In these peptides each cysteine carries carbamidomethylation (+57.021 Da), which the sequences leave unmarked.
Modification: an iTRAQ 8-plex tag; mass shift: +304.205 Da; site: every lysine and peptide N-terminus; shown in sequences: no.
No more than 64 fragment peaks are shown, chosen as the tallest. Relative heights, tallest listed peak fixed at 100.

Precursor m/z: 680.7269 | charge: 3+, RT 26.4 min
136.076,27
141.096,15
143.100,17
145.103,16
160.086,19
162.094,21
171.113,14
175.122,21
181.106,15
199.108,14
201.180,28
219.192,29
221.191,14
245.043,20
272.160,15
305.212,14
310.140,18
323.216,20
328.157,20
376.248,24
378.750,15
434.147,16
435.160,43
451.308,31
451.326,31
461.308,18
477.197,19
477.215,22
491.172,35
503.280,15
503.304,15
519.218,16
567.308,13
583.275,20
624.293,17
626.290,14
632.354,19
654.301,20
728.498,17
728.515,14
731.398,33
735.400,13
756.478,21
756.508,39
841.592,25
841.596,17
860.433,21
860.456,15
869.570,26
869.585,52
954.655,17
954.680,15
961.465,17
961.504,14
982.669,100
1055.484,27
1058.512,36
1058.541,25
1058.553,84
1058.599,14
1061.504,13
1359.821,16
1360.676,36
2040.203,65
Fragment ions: y1 +R (175.122), y6 (731.398), y7 +E (860.456), y8 +T (961.504), y9 +P (1058.553), b1 +R (461.308), b4 +PVV (756.508), b4^2+ (378.750), b5 +L (869.585), b6 +L (982.669), a5 (841.592), a6 (954.680), prec (2040.203), whole tag (305.212)
First choice: RPVVLLPTEVELQSR, confident
Calculated monoisotopic mass: 2039.2046 Da | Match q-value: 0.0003 | Protein's organism: Arachis hypogaea

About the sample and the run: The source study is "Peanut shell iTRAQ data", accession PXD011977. Sample species: Arachis hypogaea. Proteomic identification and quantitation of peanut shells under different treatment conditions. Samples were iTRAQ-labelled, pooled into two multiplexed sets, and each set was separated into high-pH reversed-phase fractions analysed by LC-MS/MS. Sample details: run type: fraction series; material: shell; extract: high-pH reversed-phase peptide fraction; itraq channels: mixed treatment conditions. The protease used was trypsin. Note that the instrument was TripleTOF 5600.